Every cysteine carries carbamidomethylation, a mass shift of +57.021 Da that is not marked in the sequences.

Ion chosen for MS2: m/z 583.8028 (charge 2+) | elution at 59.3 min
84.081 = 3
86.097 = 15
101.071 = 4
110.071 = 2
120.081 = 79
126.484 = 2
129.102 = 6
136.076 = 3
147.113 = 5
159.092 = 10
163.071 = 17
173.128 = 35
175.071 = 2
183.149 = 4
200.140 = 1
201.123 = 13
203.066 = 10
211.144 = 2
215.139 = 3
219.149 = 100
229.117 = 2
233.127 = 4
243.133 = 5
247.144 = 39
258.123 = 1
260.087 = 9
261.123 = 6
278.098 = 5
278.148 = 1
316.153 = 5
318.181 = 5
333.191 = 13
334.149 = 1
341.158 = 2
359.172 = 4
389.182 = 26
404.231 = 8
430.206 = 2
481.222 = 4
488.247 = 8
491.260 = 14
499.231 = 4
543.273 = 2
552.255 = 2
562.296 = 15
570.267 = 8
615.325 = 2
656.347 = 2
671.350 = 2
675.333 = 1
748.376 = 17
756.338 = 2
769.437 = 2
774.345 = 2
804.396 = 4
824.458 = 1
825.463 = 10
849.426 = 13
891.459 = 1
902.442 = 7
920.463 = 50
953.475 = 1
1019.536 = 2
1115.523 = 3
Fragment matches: y_1 +K (147.113); y_2 +W (333.191); y_3 +A (404.231); y_4 +S (491.260); y_5 +A (562.296); y_6 +W (748.376); y_7 +T (849.426); y_8 +A (920.463); y_9 +V (1019.536); b_2 +FV (247.144); b_3 +A (318.181); y_1-H2O (129.102); y_8-H2O (902.442); a_2 (219.149); internal WA (258.123); internal ATW-H2O (341.158); internal ATW (359.172); internal ATWA (430.206); imm(K-NH3) (84.081); imm(F) (120.081); imm(W) (159.092)
Peptide call: FVATWASAWK
ID confidence: 0.99
Modifications: none; Molecular formula: C58H79N13O13; Precursor mass error: -0.8 ppm; Matched intensity: 62%; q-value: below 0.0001; Measured neutral mass: 1165.591 Da; Order not fixed by the main ion series: none

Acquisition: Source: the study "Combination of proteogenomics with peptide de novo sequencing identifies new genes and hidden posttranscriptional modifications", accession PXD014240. Species sampled: Sordaria macrospora. Recorded for this sample: strain: R19027 (wild type); genotype: wild type; genome: PRJNA391581; material: mycelium; time: 7 days; medium: BMM liquid medium; method: trypsin digestion, pH 8. The enzyme used for digestion was trypsin.